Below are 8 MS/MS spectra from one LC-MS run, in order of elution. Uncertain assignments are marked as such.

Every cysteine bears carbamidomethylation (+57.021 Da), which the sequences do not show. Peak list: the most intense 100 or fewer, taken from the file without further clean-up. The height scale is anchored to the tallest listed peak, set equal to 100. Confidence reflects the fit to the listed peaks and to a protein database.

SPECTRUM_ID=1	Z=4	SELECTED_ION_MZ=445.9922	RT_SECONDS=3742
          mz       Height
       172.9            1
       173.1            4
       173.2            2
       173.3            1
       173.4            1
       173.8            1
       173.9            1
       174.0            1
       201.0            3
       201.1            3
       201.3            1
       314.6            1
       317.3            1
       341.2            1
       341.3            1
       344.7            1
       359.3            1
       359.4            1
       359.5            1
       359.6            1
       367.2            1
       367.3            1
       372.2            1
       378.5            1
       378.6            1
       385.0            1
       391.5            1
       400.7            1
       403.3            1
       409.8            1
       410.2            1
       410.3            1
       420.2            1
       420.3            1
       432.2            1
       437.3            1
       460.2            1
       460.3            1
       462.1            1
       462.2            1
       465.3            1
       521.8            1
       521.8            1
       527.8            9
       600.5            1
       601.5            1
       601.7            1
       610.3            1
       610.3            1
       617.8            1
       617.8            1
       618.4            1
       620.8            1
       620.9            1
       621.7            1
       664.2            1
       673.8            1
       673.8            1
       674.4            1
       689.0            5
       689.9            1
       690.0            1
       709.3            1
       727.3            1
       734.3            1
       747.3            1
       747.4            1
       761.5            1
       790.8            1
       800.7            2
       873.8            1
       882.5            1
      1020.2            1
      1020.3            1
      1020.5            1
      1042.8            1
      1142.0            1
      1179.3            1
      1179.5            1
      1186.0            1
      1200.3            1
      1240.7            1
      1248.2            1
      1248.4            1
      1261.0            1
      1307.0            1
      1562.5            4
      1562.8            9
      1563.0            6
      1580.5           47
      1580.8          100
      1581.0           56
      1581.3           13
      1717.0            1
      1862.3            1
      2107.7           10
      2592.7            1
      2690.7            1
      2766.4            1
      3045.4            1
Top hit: SLPHVNIGTIGHVDHGK [0.60]
Interpreted peaks: 173.1 -> a2+, 201.0 -> b2+, 527.8 -> y15+++, 1562.8 -> y15-H2O+, 1580.8 -> y15+

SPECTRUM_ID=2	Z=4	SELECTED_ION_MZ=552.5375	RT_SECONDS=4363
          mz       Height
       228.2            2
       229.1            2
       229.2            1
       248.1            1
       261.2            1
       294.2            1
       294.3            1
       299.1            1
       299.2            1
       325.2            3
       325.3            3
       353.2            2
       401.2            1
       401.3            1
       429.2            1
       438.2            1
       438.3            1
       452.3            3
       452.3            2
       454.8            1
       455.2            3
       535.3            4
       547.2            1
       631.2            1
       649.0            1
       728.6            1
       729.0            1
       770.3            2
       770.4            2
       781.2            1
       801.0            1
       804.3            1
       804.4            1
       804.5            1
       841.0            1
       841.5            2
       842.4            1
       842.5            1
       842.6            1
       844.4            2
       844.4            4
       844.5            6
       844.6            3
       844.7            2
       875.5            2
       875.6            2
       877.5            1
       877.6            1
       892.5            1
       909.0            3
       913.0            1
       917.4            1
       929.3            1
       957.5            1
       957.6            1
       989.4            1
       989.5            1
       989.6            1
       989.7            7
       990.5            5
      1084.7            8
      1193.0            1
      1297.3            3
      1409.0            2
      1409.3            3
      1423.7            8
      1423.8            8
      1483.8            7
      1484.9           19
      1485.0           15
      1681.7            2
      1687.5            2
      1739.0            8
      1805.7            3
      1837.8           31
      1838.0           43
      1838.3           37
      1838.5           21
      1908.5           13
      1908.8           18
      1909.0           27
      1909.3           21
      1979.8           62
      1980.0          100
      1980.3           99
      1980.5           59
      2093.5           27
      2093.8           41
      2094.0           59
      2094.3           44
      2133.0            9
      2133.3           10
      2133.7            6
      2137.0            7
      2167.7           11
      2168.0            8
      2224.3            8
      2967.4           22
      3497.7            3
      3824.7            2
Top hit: INAAVRPEGLSYSTFM[+15.9949]HGLK [0.90]
Interpreted peaks: 228.2 -> b2+, 353.2 -> b4-NH3+, 452.3 -> b5-NH3+, 455.2 -> b9++, 1739.0 -> y15+, 1838.0 -> y16+, 1909.0 -> y17+, 1980.0 -> y18+, 2094.0 -> y19+

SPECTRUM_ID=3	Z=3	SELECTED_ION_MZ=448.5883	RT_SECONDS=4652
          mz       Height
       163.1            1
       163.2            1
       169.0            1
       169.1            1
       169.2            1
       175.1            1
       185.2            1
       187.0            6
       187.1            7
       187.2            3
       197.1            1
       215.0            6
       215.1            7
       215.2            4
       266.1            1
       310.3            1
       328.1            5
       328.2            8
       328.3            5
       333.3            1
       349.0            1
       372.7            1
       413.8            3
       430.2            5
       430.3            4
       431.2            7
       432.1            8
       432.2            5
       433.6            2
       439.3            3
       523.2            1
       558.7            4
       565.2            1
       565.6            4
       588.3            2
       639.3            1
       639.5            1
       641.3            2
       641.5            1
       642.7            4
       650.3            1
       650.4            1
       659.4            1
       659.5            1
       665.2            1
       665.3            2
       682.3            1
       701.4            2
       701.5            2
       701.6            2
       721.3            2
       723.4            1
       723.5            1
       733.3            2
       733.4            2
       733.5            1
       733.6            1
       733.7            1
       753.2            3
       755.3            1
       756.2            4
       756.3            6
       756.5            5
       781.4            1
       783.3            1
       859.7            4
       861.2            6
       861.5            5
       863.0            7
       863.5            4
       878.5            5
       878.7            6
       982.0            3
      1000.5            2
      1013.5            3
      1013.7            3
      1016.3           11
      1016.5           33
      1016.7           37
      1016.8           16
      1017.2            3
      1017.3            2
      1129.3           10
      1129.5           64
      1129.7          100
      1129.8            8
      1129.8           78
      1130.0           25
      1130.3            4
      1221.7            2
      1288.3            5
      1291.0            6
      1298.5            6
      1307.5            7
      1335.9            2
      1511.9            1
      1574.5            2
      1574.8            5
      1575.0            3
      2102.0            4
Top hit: DVLLFPQMKPR [0.80]
Interpreted peaks: 187.1 -> a2+, 215.1 -> b2+, 328.2 -> b3+, 565.6 -> y9++, 588.3 -> b5+, 659.4 -> y5+, 756.3 -> y6+, 1016.7 -> y8+, 1129.7 -> y9+

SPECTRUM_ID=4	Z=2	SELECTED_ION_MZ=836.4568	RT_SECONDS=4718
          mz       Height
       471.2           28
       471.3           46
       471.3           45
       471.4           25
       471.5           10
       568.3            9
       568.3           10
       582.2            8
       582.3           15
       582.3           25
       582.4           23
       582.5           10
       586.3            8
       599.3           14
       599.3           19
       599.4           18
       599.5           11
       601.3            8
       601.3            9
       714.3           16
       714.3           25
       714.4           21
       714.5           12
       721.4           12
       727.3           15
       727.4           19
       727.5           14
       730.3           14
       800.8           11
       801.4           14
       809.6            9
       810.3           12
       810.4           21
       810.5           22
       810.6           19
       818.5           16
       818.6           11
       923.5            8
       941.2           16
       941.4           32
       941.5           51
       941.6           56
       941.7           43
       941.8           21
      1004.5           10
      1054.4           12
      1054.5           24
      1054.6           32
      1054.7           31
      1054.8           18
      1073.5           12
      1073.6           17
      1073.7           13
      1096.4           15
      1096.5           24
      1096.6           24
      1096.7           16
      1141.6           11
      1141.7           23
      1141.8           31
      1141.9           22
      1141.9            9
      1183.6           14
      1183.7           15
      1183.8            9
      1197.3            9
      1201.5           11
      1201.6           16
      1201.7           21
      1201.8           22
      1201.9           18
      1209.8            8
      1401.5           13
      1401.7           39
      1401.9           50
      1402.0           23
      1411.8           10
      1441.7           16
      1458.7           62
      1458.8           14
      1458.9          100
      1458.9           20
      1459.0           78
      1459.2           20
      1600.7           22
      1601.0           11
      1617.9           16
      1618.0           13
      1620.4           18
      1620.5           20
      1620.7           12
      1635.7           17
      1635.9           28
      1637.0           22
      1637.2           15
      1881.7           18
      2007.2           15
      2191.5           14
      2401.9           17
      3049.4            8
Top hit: NVGPYSLITQQPLGGK [0.99]
Interpreted peaks: 471.3 -> y5+, 582.3 -> y6-NH3+, 599.3 -> y6+, 601.3 -> b6-NH3+, 714.3 -> b7-NH3+, 727.4 -> y7+, 730.3 -> y14++, 810.5 -> y8-H2O+, 923.5 -> y9-H2O+, 941.6 -> y9+, 1054.6 -> y10+, 1073.6 -> b10+, 1141.8 -> y11+, 1183.7 -> b11-H2O+, 1201.8 -> b11+, 1401.9 -> y13+, 1411.8 -> b13+, 1458.9 -> y14+

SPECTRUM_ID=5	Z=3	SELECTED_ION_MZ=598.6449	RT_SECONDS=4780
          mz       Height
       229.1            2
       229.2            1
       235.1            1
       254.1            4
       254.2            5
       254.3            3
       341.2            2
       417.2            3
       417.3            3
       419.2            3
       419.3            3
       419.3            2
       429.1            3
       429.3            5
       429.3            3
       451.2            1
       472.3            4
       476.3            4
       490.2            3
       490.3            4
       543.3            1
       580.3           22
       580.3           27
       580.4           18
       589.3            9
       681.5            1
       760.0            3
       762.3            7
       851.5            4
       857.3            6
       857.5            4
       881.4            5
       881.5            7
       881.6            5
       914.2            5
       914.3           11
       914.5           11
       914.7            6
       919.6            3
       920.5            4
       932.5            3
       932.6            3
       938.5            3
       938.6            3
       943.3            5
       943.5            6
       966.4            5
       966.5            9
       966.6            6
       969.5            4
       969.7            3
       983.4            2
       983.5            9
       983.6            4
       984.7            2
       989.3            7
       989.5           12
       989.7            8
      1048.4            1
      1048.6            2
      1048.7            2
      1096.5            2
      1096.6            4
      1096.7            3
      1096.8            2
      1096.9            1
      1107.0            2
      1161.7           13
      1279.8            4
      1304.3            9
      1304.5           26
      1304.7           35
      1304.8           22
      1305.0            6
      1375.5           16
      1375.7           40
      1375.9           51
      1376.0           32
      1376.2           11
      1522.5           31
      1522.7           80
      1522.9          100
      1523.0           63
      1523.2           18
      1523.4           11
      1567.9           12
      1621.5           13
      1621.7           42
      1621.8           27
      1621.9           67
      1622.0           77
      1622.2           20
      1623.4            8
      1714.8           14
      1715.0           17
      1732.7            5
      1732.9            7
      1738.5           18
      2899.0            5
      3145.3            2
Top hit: ATVFAISDGVFPGNKDR [0.98]
Interpreted peaks: 254.2 -> b3-H2O+, 417.3 -> y7++, 419.3 -> b4+, 490.3 -> b5+, 589.3 -> y5+, 762.3 -> y14++, 914.5 -> y8-H2O+, 932.5 -> y8+, 943.5 -> b10-H2O+, 989.5 -> y9+, 1304.7 -> y12+, 1375.9 -> y13+, 1522.9 -> y14+, 1622.0 -> y15+

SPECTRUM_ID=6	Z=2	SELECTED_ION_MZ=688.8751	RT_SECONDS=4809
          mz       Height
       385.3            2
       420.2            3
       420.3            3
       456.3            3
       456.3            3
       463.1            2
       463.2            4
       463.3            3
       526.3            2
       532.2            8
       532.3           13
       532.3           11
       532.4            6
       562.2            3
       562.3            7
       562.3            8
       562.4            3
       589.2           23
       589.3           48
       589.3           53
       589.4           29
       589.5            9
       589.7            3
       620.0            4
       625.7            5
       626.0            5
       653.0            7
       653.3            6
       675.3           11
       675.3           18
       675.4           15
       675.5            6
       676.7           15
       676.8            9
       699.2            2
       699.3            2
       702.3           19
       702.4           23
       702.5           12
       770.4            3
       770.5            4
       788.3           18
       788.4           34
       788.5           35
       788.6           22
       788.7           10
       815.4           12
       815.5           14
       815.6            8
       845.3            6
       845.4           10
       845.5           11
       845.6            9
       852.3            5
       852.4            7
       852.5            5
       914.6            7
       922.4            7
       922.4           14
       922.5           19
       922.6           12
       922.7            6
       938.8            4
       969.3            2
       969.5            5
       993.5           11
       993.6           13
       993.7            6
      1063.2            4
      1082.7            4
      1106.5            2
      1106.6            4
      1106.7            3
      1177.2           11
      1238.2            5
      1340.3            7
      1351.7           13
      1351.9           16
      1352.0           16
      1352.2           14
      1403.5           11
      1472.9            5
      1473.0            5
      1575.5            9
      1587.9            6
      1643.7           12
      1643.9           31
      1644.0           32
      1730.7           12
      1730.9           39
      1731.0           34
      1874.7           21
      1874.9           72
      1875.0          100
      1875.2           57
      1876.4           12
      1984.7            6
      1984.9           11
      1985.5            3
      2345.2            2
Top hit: SDFIVILGPSGSGK [0.90]
Interpreted peaks: 463.2 -> b4+, 532.3 -> y6+, 562.3 -> b5+, 589.3 -> y7+, 675.3 -> b6+, 702.4 -> y8+, 770.5 -> b7-H2O+, 788.5 -> b7+, 815.5 -> y9+, 845.5 -> b8+

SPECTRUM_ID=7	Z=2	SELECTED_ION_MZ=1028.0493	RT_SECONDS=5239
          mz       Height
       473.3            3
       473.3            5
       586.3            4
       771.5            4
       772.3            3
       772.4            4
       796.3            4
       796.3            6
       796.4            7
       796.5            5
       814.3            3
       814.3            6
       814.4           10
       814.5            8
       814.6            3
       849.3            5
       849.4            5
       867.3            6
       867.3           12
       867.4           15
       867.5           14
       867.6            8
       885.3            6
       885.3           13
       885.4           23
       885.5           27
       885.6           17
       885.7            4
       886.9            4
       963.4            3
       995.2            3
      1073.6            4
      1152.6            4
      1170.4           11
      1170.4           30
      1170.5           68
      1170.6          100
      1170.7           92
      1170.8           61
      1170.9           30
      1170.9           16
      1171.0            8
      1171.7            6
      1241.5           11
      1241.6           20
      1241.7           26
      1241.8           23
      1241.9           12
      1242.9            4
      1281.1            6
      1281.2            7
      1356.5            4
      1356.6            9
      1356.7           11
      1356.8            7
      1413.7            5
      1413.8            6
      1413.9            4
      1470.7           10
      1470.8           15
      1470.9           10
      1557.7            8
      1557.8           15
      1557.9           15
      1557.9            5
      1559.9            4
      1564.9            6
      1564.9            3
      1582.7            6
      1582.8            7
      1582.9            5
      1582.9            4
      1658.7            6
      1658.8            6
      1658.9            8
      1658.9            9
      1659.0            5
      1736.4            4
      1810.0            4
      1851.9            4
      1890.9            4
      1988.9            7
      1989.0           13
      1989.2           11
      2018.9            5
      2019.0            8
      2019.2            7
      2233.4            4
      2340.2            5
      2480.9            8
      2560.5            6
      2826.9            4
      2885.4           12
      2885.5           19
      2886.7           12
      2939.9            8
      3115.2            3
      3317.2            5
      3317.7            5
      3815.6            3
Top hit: IGILTSGGDAPGMNNAIAGVVK [0.99]
Interpreted peaks: 473.3 -> y5+, 586.3 -> y6+, 771.5 -> y8+, 796.4 -> b9-H2O+, 814.4 -> b9+, 867.4 -> b10-H2O+, 885.3 -> b10+ or y9+, 1073.6 -> y11+, 1170.7 -> y12+, 1241.7 -> y13+, 1356.7 -> y14+, 1413.8 -> y15+, 1470.8 -> y16+, 1557.8 -> y17+, 1564.9 -> b17-H2O+, 1582.8 -> b17+, 1658.9 -> y18+, 1810.0 -> b20+, 1890.9 -> b21-H2O+

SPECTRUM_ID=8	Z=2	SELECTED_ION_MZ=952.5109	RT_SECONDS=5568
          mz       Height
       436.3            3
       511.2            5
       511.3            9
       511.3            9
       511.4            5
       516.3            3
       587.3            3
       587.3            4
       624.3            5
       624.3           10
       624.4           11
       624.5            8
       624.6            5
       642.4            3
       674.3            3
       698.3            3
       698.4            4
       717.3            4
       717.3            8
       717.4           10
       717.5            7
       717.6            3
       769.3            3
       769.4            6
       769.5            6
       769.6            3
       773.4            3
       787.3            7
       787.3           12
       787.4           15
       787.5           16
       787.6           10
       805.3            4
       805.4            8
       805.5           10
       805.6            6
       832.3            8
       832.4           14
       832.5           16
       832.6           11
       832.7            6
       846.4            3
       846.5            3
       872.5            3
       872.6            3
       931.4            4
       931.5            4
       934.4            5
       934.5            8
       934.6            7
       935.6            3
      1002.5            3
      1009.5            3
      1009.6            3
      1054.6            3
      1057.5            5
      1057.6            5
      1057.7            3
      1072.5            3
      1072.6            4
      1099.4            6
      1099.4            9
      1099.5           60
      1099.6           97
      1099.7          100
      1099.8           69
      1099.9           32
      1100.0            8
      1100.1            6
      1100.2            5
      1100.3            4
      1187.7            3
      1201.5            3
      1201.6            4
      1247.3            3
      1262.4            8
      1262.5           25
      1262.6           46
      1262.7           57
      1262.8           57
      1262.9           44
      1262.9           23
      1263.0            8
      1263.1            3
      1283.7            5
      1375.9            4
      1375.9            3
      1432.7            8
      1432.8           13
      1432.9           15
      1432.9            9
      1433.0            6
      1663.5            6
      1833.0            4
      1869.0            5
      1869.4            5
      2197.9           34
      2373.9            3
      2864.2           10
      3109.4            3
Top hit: SIASLGIYPAVDPLASSSR [0.98]
Interpreted peaks: 436.3 -> y4+, 511.3 -> b6-H2O+, 624.4 -> b7-H2O+, 642.4 -> b7+, 717.4 -> y7+, 773.4 -> y15++, 787.5 -> b8-H2O+, 805.5 -> b8+, 832.5 -> y8+, 931.4 -> y9+, 1002.5 -> y10+, 1054.6 -> b11-H2O+, 1072.6 -> b11+, 1099.7 -> y11+, 1187.7 -> b12+, 1262.7 -> y12+, 1375.9 -> y13+, 1432.9 -> y14+

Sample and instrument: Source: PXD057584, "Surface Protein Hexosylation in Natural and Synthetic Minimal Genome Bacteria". Species in the dataset: Mycoplasmoides genitalium G37 and Mycoplasma mycoides subsp. capri str. GM12. Stationary-phase cells grown in SP4 with maltose, PBS-washed, osmotically lysed, membranes pelleted at 36,000 x g; Rapigest, reduction/alkylation, trypsin/Lys-C digest, C18 cleanup; nanoLC C18 on Orbitrap Velos Pro, top-18 CID DDA. Conditions of this sample: strain: JCVI-Syn3A; material: membrane-enriched cell fraction; genotype: synthetic minimal genome; medium: SP4 medium with 3 mg/mL maltose; time: stationary phase; extract: trypsin/Lys-C digest, C18 cleanup. The digestion used trypsin. The instrument was LTQ Orbitrap Velos Pro. Fragment m/z values are accurate only to about 0.5.